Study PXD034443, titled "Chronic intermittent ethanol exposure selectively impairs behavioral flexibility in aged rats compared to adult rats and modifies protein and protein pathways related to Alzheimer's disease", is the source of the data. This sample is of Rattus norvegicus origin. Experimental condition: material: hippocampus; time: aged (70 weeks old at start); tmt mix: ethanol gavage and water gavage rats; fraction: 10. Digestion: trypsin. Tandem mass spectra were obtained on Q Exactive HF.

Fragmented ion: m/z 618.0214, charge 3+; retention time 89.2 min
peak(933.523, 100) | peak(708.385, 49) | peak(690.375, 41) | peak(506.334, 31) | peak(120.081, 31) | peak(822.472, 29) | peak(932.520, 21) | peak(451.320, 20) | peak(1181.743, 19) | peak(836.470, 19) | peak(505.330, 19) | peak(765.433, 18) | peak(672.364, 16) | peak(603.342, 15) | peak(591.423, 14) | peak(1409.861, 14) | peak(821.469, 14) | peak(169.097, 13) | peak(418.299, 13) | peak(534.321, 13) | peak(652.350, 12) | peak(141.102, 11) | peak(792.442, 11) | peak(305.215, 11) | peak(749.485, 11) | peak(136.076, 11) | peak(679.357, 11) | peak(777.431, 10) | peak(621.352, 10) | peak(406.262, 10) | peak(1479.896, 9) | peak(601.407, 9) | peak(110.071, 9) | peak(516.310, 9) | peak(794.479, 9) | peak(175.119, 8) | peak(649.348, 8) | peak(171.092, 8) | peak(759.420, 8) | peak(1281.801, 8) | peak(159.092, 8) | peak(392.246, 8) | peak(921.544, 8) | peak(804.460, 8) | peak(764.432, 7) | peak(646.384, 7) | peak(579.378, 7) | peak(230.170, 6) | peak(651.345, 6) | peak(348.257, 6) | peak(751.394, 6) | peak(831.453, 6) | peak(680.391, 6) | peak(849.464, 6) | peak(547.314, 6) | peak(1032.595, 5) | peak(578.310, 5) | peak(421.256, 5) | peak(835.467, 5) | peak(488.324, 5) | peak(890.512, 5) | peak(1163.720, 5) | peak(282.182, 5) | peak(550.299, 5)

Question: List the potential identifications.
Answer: [TMTpro]-TQSSLVPALTEFVR [high, 99%]

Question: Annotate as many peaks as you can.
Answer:
120.08,Imm-F
175.12,y_1
282.18,int(PAL)
305.22,whole tag
406.26,b_1
421.26,y_3
516.31,b_2-H2O
534.32,b_2
550.30,y_4
603.34,b_3-H2O
621.35,b_3
651.35,y_5
680.39,a_4
690.38,b_4-H2O
708.39,b_4
764.43,y_6
821.47,b_5
835.47,y_7
932.52,y_8

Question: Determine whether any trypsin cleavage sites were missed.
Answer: Zero missed sites.